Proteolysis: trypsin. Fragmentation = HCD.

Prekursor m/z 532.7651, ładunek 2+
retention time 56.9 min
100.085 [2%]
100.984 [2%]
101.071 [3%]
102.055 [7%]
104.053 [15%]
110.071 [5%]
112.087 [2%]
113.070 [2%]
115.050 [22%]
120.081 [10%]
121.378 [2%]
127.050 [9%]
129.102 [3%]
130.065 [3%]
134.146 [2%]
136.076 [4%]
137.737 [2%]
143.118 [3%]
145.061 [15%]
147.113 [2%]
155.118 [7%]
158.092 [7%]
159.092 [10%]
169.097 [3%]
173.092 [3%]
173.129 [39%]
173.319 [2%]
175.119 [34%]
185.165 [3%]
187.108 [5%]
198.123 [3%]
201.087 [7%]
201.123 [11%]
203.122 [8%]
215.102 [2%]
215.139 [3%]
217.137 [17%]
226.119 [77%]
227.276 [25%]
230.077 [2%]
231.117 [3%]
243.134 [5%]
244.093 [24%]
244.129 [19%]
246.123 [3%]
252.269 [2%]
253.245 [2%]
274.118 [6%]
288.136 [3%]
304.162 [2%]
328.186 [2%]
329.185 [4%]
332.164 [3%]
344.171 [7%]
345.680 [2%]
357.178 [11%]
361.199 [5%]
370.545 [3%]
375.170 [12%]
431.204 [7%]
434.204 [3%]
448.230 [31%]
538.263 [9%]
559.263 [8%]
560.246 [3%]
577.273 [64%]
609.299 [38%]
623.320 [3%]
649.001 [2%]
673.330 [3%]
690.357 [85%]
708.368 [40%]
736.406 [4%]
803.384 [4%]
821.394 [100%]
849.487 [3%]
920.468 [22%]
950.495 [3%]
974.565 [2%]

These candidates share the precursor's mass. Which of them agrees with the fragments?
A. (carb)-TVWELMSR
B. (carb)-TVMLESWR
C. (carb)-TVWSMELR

B. b and y ions matched: 6 for A, 11 for B and 5 for C.

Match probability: 90%
Peak identities: immonium E (102.055), immonium M (104.053), immonium R-NH3 (112.087), b1 (145.061), y1-NH3 (158.092), immonium W (159.092), y1 (175.119), internal-VM-CO (203.122), internal-LE-CO (215.139), b2-H2O (226.119), internal-VM (231.117), internal-LE (243.134), b2 (244.129), internal-SW-CO (246.123), internal-SW (274.118), y2-NH3 (344.171), y5++ (345.680), y2 (361.199), b3 (375.170), y3-NH3 (431.204), y3 (448.230), y4-H2O (559.263), y4-NH3 (560.246), y4 (577.273), y5-NH3 (673.330), y5 (690.357), y6-H2O (803.384), y6 (821.394), y7 (920.468)